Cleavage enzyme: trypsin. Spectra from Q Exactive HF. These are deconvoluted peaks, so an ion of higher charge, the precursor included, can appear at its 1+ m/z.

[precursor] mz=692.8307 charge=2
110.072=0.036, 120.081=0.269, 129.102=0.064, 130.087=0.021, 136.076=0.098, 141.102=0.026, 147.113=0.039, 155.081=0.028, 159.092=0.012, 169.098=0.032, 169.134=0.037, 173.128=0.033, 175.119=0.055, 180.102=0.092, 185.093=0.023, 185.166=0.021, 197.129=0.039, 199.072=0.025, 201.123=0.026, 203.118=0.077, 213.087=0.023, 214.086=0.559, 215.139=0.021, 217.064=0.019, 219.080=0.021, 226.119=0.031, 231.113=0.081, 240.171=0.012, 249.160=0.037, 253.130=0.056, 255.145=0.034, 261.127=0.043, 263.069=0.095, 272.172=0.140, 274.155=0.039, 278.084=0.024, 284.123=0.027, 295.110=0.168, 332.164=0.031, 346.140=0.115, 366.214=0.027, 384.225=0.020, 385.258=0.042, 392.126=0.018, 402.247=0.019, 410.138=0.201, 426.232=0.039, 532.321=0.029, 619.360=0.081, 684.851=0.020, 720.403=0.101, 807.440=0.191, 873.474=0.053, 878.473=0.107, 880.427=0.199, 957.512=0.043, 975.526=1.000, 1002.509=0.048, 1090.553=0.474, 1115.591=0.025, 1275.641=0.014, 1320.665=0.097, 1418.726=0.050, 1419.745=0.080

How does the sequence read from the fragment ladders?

The neutral mass is 1383.647 Da for the 2+ precursor at m/z 692.8307.

From a start of water plus a proton (19.018), the y ions read from the C-terminal end:
y1 175.119: +156.101 = R
y2 272.172: +97.053 = P
y3 385.258: +113.086 = L/I
y4 532.321: +147.063 = F
y5 619.360: +87.039 = S
y6 720.403: +101.043 = T
y7 807.440: +87.037 = S
y8 878.473: +71.033 = A
y9 975.526: +97.053 = P
y10 1090.553: +115.027 = D
Taking the last y ion from MH+ leaves 294.10 = a gap that may be F + M(+15.99), or M + Y (this step gives no order)

The b ions, taken from the N-terminus, build up from a proton (1.007):
b2 295.110: +294.103 = a gap that may be F + M(+15.99), or M + Y (this step gives no order)
b3 410.138: +115.028 = D

Partial sequence: <294.103>DPASTSFLPR. L stands for leucine or isoleucine, which have the same mass.

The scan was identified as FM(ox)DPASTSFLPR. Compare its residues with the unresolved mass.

- FM(ox): calculated 294.104, observed 294.103
Peptide mass: 1383.649 Da (calculated).

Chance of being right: 99%
Peak annotations:
| m/z | ion |
|---|---|
| 175.12 | y1 |
| 272.17 | y2 |
| 385.26 | y3 |
| 532.32 | y4 |
| 619.36 | y5 |
| 720.40 | y6 |
| 807.44 | y7 |
| 878.47 | y8 |
| 975.53 | y9 |
| 1090.55 | y10 |
| 295.11 | b2 |
| 410.14 | b3 |
| 255.15 | y2-NH3 |
| 957.51 | y9-H2O |
| 231.11 | b2-CH4SO |
| 346.14 | b3-CH4SO |
| 392.13 | b3-H2O |
| 141.10 | int. PA-CO |
| 169.10 | int. PA |
| 185.09 | int. DP-CO |
| 213.09 | int. DP |
| 263.07 | int. M(ox)D |
| 284.12 | int. DPA |
| 120.08 | imm. F |